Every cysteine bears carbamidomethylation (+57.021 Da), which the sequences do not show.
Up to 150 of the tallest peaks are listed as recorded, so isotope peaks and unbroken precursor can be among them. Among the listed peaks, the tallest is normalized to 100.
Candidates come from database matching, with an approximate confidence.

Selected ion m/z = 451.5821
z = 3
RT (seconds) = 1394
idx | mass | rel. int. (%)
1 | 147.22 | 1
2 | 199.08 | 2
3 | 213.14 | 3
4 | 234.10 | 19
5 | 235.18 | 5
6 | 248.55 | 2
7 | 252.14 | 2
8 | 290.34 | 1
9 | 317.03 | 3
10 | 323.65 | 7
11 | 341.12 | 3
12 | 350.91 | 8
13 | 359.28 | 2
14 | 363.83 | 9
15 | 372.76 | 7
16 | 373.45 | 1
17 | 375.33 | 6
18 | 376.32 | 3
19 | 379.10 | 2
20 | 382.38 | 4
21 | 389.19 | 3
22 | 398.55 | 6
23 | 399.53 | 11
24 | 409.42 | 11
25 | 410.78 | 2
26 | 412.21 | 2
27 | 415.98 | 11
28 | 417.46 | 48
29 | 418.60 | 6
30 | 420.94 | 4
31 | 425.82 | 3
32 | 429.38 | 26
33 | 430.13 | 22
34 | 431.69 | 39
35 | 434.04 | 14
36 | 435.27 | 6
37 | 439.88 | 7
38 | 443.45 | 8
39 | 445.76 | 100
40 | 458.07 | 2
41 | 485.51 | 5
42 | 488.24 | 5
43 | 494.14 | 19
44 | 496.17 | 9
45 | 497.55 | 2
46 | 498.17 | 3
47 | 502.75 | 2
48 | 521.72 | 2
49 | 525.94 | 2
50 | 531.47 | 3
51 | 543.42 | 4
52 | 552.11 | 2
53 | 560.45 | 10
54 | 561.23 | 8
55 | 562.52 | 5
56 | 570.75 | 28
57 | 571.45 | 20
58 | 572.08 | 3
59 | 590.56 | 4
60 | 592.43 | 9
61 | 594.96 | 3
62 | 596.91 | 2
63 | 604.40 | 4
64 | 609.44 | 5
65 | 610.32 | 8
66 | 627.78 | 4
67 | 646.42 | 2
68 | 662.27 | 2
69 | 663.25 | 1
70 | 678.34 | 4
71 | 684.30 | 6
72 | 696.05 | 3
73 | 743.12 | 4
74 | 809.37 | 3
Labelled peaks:
y2 +SK: 234.10
y4 +FN(+0.98): 496.17
y5 +L: 609.44
y7 +TV: 809.37
y8 2+ +G: 434.04
y10 2+ +HH: 570.75
b2 +VL: 213.14
b7 2+: 372.76
b8 2+ +L: 429.38
b10 2+ +FN(+0.98): 560.45
y5-NH3: 592.43
b7-H2O 2+: 363.83
p-H2O 3+: 445.76
Proposed peptide: VLHHGTVLFN(+0.98)SK [98%]
PTMs: deamidation on N10
Chemical formula: C62H97N17O17
Explained intensity: 39%
Backbone bonds with an ion: 6 of 11
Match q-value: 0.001
Measured neutral mass: 1351.724 Da

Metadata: The material is from Eubacterium limosum. Conditions of this sample: strain: ATCC 8486; genome: CP019962.1; material: cells; treatment: gamma-butyrobetaine as growth substrate; dose: 50 mM; medium: defined anaerobic low salt medium. Enzymatic digestion was performed using trypsin. The measurements were made on Orbitrap Fusion. Fragment m/z values are accurate only to about 0.5.